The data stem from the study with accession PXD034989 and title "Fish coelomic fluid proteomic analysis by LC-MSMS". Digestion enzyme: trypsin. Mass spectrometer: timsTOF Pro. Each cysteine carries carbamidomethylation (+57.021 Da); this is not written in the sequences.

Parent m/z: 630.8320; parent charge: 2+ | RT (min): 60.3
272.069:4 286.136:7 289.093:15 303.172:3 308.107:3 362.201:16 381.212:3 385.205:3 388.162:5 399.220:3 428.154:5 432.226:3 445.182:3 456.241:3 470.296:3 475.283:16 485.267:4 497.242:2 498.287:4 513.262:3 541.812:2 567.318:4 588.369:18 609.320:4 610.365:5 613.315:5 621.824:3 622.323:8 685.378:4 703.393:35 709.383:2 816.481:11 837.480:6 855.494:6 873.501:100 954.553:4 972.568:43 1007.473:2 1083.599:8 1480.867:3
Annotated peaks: 362.201: y4; 475.283: y5 +L; 588.369: y6 +L; 703.393: y7 +D; 816.481: y8 +L; 873.501: y9 +G; 972.568: y10 +V; 289.093: b2 +CQ; 388.162: b3 +V; 445.182: b4 +G; 685.378: y7-H2O; 855.494: y9-H2O; 954.553: y10-H2O; 1083.599: y11-NH3; 541.812: y11-H2O++; 272.069: b2-NH3; 428.154: b4-NH3; 621.824: prec-H2O++; 622.323: prec-NH3++; 286.136: int GLD; 385.205: int VGLD; 399.220: int GLDL
Ranked matches:
#1 CQVGLDLLGSAK: 0.99
PTMs: only the fixed ones | Elemental formula: C53H93N15O18S | Explained intensity: 84% | Protein match: C3/C5 convertase (si:ch1073-280e3.1, A0A8C9ZQZ6) | Location: 194-205 | Measured neutral mass: 1259.649 Da